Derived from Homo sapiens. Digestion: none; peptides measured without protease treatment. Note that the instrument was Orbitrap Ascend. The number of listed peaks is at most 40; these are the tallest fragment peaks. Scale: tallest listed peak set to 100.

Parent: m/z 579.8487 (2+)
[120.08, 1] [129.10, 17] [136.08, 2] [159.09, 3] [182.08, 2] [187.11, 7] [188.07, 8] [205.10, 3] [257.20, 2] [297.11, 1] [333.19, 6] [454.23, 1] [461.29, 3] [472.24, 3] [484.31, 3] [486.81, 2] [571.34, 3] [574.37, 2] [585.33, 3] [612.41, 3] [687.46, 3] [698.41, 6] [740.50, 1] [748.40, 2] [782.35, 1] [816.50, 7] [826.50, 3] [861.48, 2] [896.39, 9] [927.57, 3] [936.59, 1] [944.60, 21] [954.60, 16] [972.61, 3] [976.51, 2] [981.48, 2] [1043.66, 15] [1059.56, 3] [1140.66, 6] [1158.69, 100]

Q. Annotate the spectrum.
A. {"y1 +W": 205.10, "y2 +K": 333.19, "y3 +K": 461.29, "y4 +I": 574.37, "y5 +L": 687.46, "y6 +E": 816.50, "y7 +K": 944.60, "y8 +V": 1043.66, "b4": 472.24, "b5 +L": 585.33, "b6 +I": 698.41, "b7 +K": 826.50, "b8 +K": 954.60, "y7-NH3": 927.57, "b4-H2O": 454.23, "b8-H2O": 936.59, "a2": 187.11, "p-NH3²⁺": 571.34, "p": 1158.69, "int(KELI)": 484.31, "immonium W": 159.09}

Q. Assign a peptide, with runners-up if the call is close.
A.
* DVKELIKKW (very strong)

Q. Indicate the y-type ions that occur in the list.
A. y1, y2, y3, y4, y5, y6, y7 and y8.

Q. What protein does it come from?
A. C-X-C motif chemokine 9 (CXCL9, Q07325), residues 81 to 89.

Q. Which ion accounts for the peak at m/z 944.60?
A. m/z 944.60, ion y7, the last 7 residues (KELIKKW), charge 1+.

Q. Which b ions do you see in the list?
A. b4, b5, b6, b7 and b8.